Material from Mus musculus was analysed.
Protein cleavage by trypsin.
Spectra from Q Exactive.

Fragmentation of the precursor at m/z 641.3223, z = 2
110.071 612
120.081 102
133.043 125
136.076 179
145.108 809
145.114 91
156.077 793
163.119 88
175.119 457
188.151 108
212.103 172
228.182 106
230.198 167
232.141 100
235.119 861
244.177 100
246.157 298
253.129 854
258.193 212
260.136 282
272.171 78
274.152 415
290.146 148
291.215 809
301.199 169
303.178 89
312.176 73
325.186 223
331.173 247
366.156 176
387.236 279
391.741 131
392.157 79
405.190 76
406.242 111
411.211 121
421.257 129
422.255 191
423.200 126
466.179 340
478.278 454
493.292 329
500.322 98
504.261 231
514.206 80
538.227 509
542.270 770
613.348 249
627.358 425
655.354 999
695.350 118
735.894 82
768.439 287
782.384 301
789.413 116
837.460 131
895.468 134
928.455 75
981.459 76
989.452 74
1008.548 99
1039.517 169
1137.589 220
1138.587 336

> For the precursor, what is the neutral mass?
1280.630 Da, the result of (m/z minus 1.00728) times 2.

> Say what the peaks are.
b5 at 655.354, y2-H2O at 235.119, y2 at 253.129, intact tag at 145.108, y1 at 156.077, b4 at 542.270, immonium H at 110.071, a5 at 627.358, b6 at 768.439, b1 at 260.136, b2 at 331.173, internal-PNL at 325.186, immonium C(cam) at 133.043, a1 at 232.141, a2 at 303.178, y4 at 514.206, b7 at 928.455

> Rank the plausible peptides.
(itraq4)-DAPNLIC(cam)TPH
P(correct): 99%

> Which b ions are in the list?
b1, b2, b4, b5, b6 and b7.

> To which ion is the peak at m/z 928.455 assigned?
The annotation at m/z 928.455 is b7, which stands for the first 7 residues (DAPNLIC), charge 1+.